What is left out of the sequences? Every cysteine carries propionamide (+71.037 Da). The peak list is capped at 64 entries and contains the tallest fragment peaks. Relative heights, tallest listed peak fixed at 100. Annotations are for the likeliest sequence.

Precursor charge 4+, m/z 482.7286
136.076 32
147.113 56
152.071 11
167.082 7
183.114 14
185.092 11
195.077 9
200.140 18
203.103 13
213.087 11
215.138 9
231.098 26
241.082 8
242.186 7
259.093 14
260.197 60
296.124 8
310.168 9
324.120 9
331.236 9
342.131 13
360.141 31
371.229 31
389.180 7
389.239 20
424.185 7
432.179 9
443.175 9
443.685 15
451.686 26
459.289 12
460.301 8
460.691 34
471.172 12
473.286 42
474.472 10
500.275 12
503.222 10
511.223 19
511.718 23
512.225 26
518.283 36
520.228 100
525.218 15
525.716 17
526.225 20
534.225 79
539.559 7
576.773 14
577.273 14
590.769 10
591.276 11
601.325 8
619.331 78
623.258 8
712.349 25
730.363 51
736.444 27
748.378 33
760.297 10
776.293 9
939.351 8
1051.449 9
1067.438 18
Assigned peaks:
| m/z | ion |
|---|---|
| 136.076 | immonium Y |
| 147.113 | y1 |
| 203.103 | internal-ET-CO |
| 213.087 | internal-ET-H2O |
| 231.098 | internal-ET |
| 241.082 | internal-EE-H2O |
| 242.186 | y2-H2O |
| 259.093 | internal-EE |
| 260.197 | y2 |
| 310.168 | y5(2+) |
| 342.131 | internal-ETE-H2O |
| 360.141 | internal-ETE |
| 371.229 | y3-H2O |
| 389.180 | b3-H2O |
| 389.239 | y3 |
| 432.179 | b7(2+) |
| 451.686 | b8-H2O(2+) |
| 460.691 | b8(2+) |
| 500.275 | y4-H2O |
| 518.283 | y4 |
| 525.218 | b9-H2O(2+) |
| 525.716 | b9-NH3(2+) |
| 534.225 | b9(2+) |
| 590.769 | b10(2+) |
| 591.276 | b10(2+) iso1 |
| 601.325 | y5-H2O |
| 619.331 | y5 |
| 730.363 | y6-H2O |
| 748.378 | y6 |
| 1067.438 | b9 |
Leading candidate: KYDTDH[+15.9949]SGFIETEELK
Reliability: 70%
Close rivals: nothing close

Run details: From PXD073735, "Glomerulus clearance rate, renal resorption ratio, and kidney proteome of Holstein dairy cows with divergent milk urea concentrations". Sample species: Bos taurus. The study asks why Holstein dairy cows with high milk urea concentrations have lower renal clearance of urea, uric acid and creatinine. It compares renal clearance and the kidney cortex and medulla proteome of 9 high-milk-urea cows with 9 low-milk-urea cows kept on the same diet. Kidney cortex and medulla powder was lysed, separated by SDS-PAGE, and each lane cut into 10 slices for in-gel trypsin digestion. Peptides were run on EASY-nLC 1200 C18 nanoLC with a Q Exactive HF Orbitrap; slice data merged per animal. Sample conditions: strain: German Holstein; material: kidney cortex and medulla; medium: total mixed ration, 15% crude protein. Protease: trypsin. The mass spectrometer used for acquisition was Q Exactive HF.